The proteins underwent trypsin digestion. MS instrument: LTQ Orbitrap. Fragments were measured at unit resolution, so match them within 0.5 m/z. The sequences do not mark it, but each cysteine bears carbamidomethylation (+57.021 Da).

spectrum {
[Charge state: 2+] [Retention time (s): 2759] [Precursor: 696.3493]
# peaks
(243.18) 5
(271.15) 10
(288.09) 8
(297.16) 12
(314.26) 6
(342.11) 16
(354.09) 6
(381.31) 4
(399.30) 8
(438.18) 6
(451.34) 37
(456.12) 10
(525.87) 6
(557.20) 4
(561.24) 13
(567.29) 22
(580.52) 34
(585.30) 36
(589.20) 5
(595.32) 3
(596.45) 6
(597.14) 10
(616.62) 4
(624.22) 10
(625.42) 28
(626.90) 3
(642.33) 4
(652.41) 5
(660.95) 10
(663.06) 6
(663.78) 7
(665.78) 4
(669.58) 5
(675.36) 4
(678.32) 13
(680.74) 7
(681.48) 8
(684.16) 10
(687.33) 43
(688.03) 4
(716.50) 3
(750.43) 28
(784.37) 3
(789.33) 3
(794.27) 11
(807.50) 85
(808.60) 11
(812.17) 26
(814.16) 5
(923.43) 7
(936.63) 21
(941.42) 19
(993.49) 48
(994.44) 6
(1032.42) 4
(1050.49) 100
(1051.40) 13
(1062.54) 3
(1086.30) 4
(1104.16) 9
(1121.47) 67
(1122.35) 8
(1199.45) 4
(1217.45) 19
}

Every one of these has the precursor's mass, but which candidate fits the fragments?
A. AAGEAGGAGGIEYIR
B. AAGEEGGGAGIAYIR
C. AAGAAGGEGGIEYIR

Option C: AAGAAGGEGGIEYIR. For the b and y ions, the match counts are 14 for A, 8 for B and 24 for C.

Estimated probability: 99%
Marked peaks: 243.18 is a(4), 271.15 is b(4), 288.09 is y(2), 314.26 is a(5), 342.11 is b(5), 381.31 is b(6)-H2O, 399.30 is b(6), 438.18 is b(7)-H2O, 451.34 is y(3), 456.12 is b(7), 525.87 is y(10)++, 557.20 is a(8), 561.24 is y(11)++, 567.29 is b(8)-H2O, 580.52 is y(4), 585.30 is b(8), 597.14 is y(12)++, 624.22 is b(9)-H2O, 625.42 is y(13)++, 642.33 is b(9), 660.95 is y(14)++, 675.36 is y(5)-H2O, 681.48 is b(10)-H2O, 687.33 is parent-H2O++, 750.43 is y(6), 784.37 is a(11), 789.33 is y(7)-H2O, 794.27 is b(11)-H2O, 807.50 is y(7), 808.60 is y(7) 13C, 812.17 is b(11), 923.43 is b(12)-H2O, 936.63 is y(8), 941.42 is b(12), 993.49 is y(9), 994.44 is y(9) 13C, 1032.42 is y(10)-H2O, 1050.49 is y(10), 1051.40 is y(10) 13C, 1121.47 is y(11), 1122.35 is y(11) 13C, 1199.45 is b(14)-H2O, 1217.45 is b(14)